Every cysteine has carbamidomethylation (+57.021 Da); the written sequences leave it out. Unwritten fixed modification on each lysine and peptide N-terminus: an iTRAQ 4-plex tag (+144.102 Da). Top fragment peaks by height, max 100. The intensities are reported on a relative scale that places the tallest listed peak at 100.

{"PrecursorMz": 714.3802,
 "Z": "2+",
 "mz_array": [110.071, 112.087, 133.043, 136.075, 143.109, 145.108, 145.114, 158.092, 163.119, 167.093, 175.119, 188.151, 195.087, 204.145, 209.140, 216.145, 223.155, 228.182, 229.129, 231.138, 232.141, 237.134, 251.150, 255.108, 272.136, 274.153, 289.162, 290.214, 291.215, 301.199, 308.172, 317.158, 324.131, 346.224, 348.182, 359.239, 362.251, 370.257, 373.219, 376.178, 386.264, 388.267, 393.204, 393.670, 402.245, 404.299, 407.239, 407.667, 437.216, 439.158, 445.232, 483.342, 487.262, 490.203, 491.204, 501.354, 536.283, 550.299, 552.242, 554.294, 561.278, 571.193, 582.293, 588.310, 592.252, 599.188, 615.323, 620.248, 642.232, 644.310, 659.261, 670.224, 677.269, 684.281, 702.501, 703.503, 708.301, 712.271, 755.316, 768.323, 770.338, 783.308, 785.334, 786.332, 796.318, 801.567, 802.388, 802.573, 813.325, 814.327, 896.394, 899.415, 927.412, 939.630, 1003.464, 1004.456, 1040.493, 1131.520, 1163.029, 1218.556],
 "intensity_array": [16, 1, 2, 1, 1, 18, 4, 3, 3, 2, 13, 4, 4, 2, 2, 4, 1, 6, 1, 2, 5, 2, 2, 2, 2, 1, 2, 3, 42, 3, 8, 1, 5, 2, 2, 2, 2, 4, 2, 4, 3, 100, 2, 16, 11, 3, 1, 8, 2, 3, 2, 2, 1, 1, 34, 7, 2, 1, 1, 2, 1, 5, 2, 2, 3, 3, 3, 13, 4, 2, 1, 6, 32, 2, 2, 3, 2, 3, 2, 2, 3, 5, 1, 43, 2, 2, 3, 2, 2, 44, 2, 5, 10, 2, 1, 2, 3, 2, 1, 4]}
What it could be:
* ACDEGHIIPK | confident, 99%
Mods: only the fixed ones; Formula: C56[13C]6H102N16[15N]2O18S; Calculated mass: 1426.7482 Da; Precursor error: -1.7 ppm; Intensity explained: 70%; Backbone bonds with an ion: 9 of 9; Protein: Isovaleryl-CoA dehydrogenase, mitochondrial (Ivd, Q9JHI5); Location: 347-356; Species: Mus musculus; Observed mass: 1426.746 Da; Order not shown by the fragments: none
Ion assignments: 110.07 Imm-H, 133.04 Imm-C(cam), 145.11 cleaved tag, 167.09 internal GH-CO, 188.15 a1, 195.09 internal GH, 216.15 b1, 223.16 internal HI-CO, 251.15 internal HI, 291.22 y1, 308.17 internal GHI, 324.13 internal EGH, 348.18 a2, 370.26 y2-H2O, 376.18 b2, 388.27 y2, 407.67 b6(2+), 437.22 internal EGHI, 439.16 internal DEGH, 483.34 y3-H2O, 491.20 b3, 501.35 y3, 592.25 a4, 620.25 b4, 659.26 b5-H2O, 677.27 b5, 786.33 a6, 796.32 b6-H2O, 814.33 b6, 899.42 a7, 927.41 b7, 1040.49 b8

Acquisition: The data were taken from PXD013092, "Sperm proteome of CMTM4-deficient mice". The analysed material came from Mus musculus. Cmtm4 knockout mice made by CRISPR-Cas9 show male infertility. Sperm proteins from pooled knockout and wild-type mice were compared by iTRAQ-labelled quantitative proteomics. Conditions of this sample: material: sperm; itraq mix: Cmtm4 knockout and wild type. Cleavage enzyme: trypsin. For these measurements the instrument was Q Exactive.